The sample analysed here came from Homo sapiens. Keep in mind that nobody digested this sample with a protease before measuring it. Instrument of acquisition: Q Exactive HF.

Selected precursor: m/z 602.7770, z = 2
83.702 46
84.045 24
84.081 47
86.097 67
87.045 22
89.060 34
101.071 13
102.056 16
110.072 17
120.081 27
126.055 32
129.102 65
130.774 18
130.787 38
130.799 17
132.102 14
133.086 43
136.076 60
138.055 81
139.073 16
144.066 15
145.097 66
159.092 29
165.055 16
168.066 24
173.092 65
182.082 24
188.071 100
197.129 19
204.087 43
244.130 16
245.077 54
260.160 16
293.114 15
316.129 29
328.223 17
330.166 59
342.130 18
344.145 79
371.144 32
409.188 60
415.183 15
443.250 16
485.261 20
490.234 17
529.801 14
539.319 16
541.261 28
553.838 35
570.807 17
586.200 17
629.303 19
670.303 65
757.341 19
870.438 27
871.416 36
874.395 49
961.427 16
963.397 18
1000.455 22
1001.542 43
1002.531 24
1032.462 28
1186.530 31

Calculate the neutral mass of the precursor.
(m/z − 1.00728) × 2 = 1203.539 Da.

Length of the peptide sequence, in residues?
Residues: 11.

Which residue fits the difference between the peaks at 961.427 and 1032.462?
The gap is 71.035, which matches alanine (A), residue mass 71.037.

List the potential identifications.
TAASPKDAEEW
Match confidence: 99%

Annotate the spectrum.
874.395 y7
961.427 y8
1032.462 y9
173.092 b2
244.130 b3
871.416 b9
1000.455 b10
316.129 y2-H2O
145.097 a2
84.045 imm E-H2O
84.081 imm K-NH3
102.056 imm E
159.092 imm W

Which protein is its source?
Src kinase-associated phosphoprotein 2 (SKAP2, O75563), residues 200 to 210.